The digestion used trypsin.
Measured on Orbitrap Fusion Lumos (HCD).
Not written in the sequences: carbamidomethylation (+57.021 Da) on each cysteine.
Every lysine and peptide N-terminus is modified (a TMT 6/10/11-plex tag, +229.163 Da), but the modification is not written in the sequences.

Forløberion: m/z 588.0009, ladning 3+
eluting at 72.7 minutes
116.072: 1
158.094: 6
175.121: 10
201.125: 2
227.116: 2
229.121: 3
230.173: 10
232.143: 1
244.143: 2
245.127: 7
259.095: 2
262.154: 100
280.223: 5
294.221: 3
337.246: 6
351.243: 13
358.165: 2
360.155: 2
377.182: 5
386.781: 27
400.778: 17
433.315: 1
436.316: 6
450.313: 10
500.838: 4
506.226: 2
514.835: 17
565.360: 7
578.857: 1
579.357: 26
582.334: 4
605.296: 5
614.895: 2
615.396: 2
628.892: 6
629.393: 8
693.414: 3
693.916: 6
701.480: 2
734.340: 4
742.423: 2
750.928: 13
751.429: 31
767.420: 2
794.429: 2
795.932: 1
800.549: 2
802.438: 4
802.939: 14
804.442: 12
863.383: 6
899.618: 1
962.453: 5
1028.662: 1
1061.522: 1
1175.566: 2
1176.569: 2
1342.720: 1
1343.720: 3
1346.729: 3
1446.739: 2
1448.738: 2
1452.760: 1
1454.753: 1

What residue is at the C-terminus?
R (arginine).

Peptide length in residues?
Its length is 11 residues.

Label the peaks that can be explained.
y1 175.121, y2 262.154, y3 377.182, y4 506.226, y5 605.296, y6 734.340, y7 863.383, y8 962.453, y9 1061.522, y10 1175.566, b1++ 294.221, b2 701.480, b2++ 351.243, b3 800.549, b3++ 400.778, b4 899.618, b4++ 450.313, b5 1028.662, b5++ 514.835, b6++ 579.357, b7++ 628.892, b8++ 693.414, b9++ 750.928, y1-NH3 158.094, y2-H2O 244.143, y2-NH3 245.127, y3-NH3 360.155, parent-NH3+++ 582.334, int VE-CO 201.125, int VE 229.121, int EE 259.095, int VEE 358.165, tag ion 230.173, b7++ isotope 629.393, y10 isotope 1176.569

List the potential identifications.
KNVVEEVEDSR
ID confidence: 99%

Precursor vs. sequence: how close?
theoretical_mz=587.9964; error=+7.6 ppm.

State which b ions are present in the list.
b1, b2, b3, b4, b5, b6, b7, b8 and b9.

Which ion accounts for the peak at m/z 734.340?
What appears at m/z 734.340 is y6, namely the last 6 residues (EVEDSR), charge 1+.

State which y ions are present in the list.
y1, y2, y3, y4, y5, y6, y7, y8, y9 and y10.